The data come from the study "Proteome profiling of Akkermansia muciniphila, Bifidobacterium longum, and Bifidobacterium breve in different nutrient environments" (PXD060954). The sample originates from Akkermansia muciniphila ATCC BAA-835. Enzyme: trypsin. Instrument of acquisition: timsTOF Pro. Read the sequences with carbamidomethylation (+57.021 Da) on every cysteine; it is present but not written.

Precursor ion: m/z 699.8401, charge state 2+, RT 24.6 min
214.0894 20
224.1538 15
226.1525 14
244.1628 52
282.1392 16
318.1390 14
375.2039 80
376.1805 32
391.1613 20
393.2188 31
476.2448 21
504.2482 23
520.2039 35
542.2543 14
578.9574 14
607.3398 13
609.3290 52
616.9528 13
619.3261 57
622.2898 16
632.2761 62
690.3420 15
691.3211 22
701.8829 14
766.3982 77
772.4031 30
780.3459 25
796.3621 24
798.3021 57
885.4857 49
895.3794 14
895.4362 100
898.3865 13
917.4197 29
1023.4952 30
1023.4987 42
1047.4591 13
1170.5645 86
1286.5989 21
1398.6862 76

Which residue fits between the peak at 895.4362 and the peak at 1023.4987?
Measured gap 128.0625 versus residue mass 128.0586: a match to glutamine (Q).

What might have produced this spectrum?
IDFQEFMIMPK
Certainty: 99%
Runners-up: none found

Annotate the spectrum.
m/z 226.1525: y2-H2O
m/z 244.1628: y2
m/z 375.2039: y3
m/z 376.1805: b3
m/z 391.1613: DFQ internal
m/z 476.2448: a4
m/z 504.2482: b4
m/z 520.2039: DFQE internal
m/z 619.3261: y5
m/z 691.3211: precursor-NH3^2
m/z 766.3982: y6
m/z 780.3459: b6
m/z 895.4362: y7
m/z 1023.4987: y8
m/z 1170.5645: y9

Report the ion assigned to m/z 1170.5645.
m/z 1170.5645: y9, the last 9 residues (FQEFMIMPK), charge 1+.